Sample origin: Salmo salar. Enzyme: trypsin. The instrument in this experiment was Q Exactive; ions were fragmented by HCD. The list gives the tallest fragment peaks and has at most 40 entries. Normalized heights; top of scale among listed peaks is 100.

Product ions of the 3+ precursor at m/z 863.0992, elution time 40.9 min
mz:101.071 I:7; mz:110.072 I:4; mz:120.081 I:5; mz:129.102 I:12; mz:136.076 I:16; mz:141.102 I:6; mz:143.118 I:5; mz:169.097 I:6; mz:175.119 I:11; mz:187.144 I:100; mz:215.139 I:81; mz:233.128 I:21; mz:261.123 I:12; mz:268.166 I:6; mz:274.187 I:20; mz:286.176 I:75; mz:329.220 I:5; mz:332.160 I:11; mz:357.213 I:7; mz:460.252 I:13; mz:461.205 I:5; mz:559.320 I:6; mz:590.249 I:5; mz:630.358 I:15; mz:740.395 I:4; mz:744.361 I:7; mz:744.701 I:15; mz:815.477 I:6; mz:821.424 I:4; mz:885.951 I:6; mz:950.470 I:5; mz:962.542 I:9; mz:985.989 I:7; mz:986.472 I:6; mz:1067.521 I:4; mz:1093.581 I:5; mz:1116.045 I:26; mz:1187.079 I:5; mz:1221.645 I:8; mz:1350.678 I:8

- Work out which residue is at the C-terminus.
  Arginine [R].

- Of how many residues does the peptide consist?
  Peptide length = 22 residues.

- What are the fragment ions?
  - 175.12: y(1)
- 274.19: y(2)
- 460.25: y(4)
- 559.32: y(5)
- 630.36: y(6)
- 815.48: y(7)
- 962.54: y(8)
- 1093.58: y(9)
- 1221.65: y(10)
- 1350.68: y(11)
- 821.42: y(13)^2+
- 885.95: y(14)^2+
- 950.47: y(15)^2+
- 985.99: y(16)^2+
- 1067.52: y(17)^2+
- 1116.05: y(18)^2+
- 1187.08: y(20)^2+
- 215.14: b(2)
- 286.18: b(3)
- 357.21: b(4)
- 268.17: b(3)-18
- 187.14: a(2)
- 329.22: a(4)
- 141.10: AP-28 internal
- 169.10: AP internal
- 233.13: PY-28 internal
- 261.12: PY internal
- 332.16: APY internal
- 461.21: PYAE internal
- 590.25: PYAEE internal
- 101.07: imm(Q)
- 120.08: imm(F)
- 136.08: imm(Y)

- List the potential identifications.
  TLAAPYAEEYKEQMFK[Carbamidomethyl]AVGEVR
Confidence: fairly high

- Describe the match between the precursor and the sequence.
  Calculated m/z 863.1002 implies an error of -1.2 ppm.

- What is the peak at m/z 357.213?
  The peak at m/z 357.213 is the ion b(4), which here means the first 4 residues (TLAA), charge 1+.

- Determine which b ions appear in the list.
  b2, b3 and b4.